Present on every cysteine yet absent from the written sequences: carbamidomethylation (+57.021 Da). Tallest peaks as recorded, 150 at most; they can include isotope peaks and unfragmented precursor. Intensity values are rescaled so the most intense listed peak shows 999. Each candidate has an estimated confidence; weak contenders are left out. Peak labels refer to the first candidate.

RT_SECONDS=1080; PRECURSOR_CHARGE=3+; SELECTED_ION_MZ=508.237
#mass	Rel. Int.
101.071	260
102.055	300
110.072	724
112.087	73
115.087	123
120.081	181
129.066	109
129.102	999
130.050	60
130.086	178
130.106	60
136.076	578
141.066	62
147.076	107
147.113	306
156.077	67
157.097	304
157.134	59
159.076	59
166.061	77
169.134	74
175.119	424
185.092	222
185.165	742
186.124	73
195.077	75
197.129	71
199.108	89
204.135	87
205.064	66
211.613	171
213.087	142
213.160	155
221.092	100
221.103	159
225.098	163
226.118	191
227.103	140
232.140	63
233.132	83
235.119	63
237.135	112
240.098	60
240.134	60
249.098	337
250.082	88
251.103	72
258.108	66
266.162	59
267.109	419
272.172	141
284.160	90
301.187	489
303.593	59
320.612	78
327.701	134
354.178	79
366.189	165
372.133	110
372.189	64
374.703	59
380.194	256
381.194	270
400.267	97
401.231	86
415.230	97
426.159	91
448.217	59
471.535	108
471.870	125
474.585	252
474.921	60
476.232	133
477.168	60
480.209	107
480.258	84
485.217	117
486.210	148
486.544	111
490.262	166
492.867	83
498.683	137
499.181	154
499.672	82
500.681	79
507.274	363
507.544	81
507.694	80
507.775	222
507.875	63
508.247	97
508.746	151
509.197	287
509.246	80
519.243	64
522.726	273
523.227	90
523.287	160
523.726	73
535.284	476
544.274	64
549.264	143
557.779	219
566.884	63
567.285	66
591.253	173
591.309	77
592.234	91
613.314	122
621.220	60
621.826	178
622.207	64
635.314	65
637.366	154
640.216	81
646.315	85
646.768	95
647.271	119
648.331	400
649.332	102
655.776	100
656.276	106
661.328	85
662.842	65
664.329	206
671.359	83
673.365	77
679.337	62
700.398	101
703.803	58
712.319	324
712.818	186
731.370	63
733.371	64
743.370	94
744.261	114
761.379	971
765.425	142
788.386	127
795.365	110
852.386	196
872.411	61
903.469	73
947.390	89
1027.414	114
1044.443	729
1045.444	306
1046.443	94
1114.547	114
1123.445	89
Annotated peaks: 147.113 = y1, 204.135 = y2, 301.187 = y3, 415.230 = y4, 544.274 = y5, 947.390 = y8, 1044.443 = y9, 522.726 = y9^2, 591.253 = y10^2, 655.776 = y11^2, 712.319 = y12^2, 213.160 = b2, 240.134 = b4^2, 129.102 = y1-H2O, 130.086 = y1-NH3, 186.124 = y2-H2O, 284.160 = y3-NH3, 1027.414 = y9-NH3, 646.768 = y11-H2O^2, 703.803 = y12-NH3^2, 185.165 = a2, 372.133 = int(PCN), 380.194 = int(IEH), 509.197 = int(HPCN), 744.261 = int(PCNEEN), 102.055 = imm. E, 110.072 = imm. H, 130.106 = y1-H2O isotope, 523.227 = y9^2 isotope, 523.726 = y9^2 2nd isotope, 647.271 = y11-H2O^2 isotope, 656.276 = y11^2 isotope, 712.818 = y12^2 isotope, 1045.444 = y9 isotope, 1046.443 = y9 2nd isotope
ID: VIEHPCNEENPGK (firm)
PTMs: only the fixed ones | Formula: C63H99N19O23S | Calculated monoisotopic mass: 1521.6882 Da | Share of listed intensity explained: 34% | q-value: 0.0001 | Observed mass: 1521.689 Da

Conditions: The sample derives from Mus musculus. Protease: trypsin. Instrument used: Q Exactive HF. Fragmentation used: HCD.